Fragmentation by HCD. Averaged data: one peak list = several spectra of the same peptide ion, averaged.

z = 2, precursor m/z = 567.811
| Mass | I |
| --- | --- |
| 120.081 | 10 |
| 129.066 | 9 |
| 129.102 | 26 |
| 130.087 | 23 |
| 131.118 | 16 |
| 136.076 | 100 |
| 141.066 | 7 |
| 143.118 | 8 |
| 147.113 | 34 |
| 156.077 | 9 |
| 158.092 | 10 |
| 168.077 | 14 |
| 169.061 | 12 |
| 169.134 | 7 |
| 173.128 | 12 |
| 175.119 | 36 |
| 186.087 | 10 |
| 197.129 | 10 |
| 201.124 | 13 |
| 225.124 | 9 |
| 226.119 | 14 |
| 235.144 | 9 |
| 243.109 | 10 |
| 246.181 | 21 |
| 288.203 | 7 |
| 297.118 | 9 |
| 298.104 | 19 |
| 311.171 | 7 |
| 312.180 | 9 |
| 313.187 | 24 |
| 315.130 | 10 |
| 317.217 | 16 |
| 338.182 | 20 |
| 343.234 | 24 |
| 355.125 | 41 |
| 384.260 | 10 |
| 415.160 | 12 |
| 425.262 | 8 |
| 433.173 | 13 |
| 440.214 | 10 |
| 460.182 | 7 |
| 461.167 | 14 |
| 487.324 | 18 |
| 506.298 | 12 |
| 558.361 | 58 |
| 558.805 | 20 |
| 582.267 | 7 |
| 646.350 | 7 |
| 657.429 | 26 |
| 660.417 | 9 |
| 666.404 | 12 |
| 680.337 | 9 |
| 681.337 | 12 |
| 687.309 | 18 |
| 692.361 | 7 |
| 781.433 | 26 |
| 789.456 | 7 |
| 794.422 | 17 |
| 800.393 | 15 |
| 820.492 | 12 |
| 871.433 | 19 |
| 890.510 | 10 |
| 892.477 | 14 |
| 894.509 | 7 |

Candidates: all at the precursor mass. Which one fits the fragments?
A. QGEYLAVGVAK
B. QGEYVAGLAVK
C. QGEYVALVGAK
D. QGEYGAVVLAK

Final answer: B, QGEYVAGLAVK.

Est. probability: 99%
Marked peaks:
mz,ion
136.076,Imm-Y
558.361,y6
147.113,y1
657.429,y7
129.102,y1-H2O
313.187,int. AGLA
130.087,y1-NH3
246.181,y2
558.805,prec-H2O²⁺
298.104,b3-NH3
871.433,b9-H2O
687.309,b7-H2O
487.324,y5
317.217,y3
800.393,b8-H2O
168.077,b2-H2O
461.167,b4-NH3
169.061,b2-NH3
820.492,y8
186.087,b2
158.092,a2
315.130,b3
129.066,int. AG
297.118,b3-H2O
460.182,b4-H2O